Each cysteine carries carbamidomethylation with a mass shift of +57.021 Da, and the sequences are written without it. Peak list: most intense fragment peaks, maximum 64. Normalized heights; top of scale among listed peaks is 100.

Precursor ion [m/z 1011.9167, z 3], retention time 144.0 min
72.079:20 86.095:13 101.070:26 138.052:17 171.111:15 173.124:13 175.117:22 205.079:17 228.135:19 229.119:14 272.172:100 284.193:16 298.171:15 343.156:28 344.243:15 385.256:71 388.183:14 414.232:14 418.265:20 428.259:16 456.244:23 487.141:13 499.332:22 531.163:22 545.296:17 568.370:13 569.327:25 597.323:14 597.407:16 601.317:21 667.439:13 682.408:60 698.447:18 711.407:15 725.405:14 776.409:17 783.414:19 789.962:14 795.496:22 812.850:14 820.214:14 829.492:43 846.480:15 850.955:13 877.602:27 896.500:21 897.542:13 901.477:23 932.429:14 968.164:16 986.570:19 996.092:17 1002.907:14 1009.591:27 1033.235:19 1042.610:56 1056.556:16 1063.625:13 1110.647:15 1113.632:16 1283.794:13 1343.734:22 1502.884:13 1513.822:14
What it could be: {"VQDLLLLDVTPLSLGIETAGGVMTVLIPR": "50%", "VQDLLLLDVTPLSLGLETAGGVMTVLIPR": "50%"}
Annotated peaks under the best match:
m/z 272.172: y2
m/z 385.256: y3
m/z 682.408: b6
m/z 1042.610: y10
m/z 829.492: y7
m/z 343.156: b3
m/z 1009.591: b9
m/z 101.070: immonium Q
m/z 569.327: b5
m/z 456.244: b4
m/z 175.117: y1
m/z 1343.734: y13
m/z 795.496: b7
m/z 72.079: immonium V
m/z 228.135: b2
m/z 698.447: y6
m/z 597.407: y5
m/z 1113.632: y11
m/z 1110.647: b10
m/z 171.111: internal-LG
m/z 229.119: internal-DL
m/z 1513.822: y15
m/z 1502.884: b14-H2O
m/z 86.095: immonium L/I

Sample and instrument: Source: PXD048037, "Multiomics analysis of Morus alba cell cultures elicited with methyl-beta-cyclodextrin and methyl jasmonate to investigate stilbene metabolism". Biological source: Morus alba. The sample: material: suspension culture cells; extract: total protein, phenol extraction, tryptic digest. Digested with trypsin. Instrument and fragmentation method: 6550 iFunnel Q-TOF LC/MS, CID.